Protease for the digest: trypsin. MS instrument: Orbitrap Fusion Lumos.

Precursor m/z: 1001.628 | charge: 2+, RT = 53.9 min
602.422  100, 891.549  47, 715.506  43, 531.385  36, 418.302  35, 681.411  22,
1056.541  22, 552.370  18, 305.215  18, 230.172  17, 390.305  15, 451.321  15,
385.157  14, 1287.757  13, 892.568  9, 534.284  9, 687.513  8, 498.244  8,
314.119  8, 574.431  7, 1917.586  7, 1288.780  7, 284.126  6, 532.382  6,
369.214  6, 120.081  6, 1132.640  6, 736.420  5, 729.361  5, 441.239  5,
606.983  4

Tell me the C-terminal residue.
Lysine, i.e. K.

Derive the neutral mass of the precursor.
2001.241 Da, from (m/z − 1.00728) × 2.

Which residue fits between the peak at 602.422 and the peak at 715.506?
The separation is 113.084, consistent with leucine or isoleucine (L/I) at residue mass 113.084.

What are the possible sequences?
[TMTpro]-LLAIPEGIPIETK[TMTpro] (confidence 0.99)

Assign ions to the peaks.
451.321 = y1 | 552.370 = y2 | 681.411 = y3 | 891.549 = y5 | 1287.757 = y9 | 418.302 = b1 | 531.385 = b2 | 602.422 = b3 | 715.506 = b4 | 390.305 = a1 | 574.431 = a3 | 687.513 = a4 | 284.126 = int(PEG) | 441.239 = int(PIET) | 305.215 = tag ion

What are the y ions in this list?
y1, y2, y3, y5 and y9.